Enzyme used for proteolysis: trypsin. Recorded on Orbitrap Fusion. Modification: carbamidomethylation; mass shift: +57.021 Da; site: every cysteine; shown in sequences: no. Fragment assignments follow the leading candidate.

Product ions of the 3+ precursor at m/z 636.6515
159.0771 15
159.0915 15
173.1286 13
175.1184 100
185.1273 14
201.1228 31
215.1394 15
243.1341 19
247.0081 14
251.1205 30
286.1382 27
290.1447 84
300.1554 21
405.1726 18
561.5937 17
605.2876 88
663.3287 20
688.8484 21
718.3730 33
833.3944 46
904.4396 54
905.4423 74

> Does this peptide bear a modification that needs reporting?
Nope.

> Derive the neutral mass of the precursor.
1906.933 Da, found by subtracting 1.00728 from the m/z and multiplying the difference by 3.

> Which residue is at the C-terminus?
Arginine (R)

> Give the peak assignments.
175.1184 y1+ +R
290.1447 y2+ +D
405.1726 y3+ +D
605.2876 y5+ +SL
718.3730 y6+ +L
833.3944 y7+ +D
904.4396 y8+ +A
905.4423 b8+
251.1205 a2+
173.1286 int(LS-CO)
201.1228 int(LS)
215.1394 int(LE-CO)
243.1341 int(LE)
286.1382 int(DGL)
300.1554 int(EVA)

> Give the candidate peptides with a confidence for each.
MFVDGLLEVADLSLDDR
Confidence: 99%
Could also be: none found

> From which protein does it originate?
Heat-inducible transcription repressor HrcA (hrcA, Q5LWF5, Ruegeria pomeroyi), residues 82 to 98.

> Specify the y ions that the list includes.
y1, y2, y3, y5, y6, y7 and y8.

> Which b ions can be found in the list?
b8.

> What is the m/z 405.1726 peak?
Peak at m/z 405.1726, assigned y3+: the last 3 residues (DDR), charge 1+.